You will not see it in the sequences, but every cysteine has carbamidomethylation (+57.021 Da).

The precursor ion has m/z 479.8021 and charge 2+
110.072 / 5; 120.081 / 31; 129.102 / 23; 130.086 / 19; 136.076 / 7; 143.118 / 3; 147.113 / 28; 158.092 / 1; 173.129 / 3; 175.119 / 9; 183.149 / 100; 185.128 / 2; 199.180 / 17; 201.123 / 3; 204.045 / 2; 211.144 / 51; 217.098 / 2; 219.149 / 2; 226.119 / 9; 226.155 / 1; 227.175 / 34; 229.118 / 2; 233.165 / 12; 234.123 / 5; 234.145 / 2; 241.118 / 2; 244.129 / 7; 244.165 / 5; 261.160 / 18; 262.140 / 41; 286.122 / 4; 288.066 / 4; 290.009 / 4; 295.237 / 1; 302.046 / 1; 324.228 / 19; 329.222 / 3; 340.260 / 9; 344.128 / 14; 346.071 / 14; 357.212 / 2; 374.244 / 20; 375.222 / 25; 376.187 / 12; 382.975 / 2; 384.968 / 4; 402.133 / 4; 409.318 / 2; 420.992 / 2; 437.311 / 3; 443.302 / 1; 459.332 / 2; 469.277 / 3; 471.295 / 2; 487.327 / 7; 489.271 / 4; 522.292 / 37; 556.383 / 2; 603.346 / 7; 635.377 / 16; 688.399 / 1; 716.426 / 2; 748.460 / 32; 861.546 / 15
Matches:
1. PLLIFLDK - 0.99
Mods: none | Chemical formula: C48H79N9O11 | Precursor mass error: -0.3 ppm | Explained intensity: 81% | Bonds covered: 7 of 7 | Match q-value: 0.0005 | Protein match: Exonuclease mut-7 homolog (LOC118273135, A0A2H1VLG9) | Position in protein: 208-215 | Organism: Spodoptera frugiperda
Ions assigned: 120.081 immonium F | 129.102 y1-H2O | 130.086 y1-NH3 | 147.113 y1 | 183.149 a2 | 199.180 int. LL-CO | 201.123 int. LD-CO | 211.144 b2 | 227.175 int. LL | 229.118 int. LD | 233.165 int. IF-CO | 244.129 y2-H2O | 261.160 int. IF | 262.140 y2 | 324.228 b3 | 340.260 int. LLI | 357.212 y3-H2O | 374.244 int. LIF | 375.222 y3 | 376.187 int. FLD | 409.318 a4 | 437.311 b4 | 487.327 int. LLIF | 489.271 int. IFLD | 522.292 y4 | 635.377 y5 | 748.460 y6 | 861.546 y7

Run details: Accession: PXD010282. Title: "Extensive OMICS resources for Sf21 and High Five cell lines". Organisms in this study: Spodoptera frugiperda and Trichoplusia ni. enzyme=trypsin. Note that fragments of known charge are reported as if singly charged.